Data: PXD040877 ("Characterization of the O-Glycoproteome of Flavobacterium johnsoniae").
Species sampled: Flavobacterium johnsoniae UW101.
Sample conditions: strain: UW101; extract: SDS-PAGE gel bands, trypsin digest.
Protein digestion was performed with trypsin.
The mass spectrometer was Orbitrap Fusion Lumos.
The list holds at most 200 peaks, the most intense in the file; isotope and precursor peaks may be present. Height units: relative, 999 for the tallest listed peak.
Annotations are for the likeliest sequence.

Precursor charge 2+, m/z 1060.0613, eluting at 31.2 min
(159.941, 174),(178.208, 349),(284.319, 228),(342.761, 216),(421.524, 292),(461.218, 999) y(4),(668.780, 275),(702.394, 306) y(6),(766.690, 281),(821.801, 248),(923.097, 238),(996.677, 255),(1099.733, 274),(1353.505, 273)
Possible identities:
- VKQFPNSTVSITDIKPC(+57.02)GK	60%
Precursor neutral mass: 2118.108 Da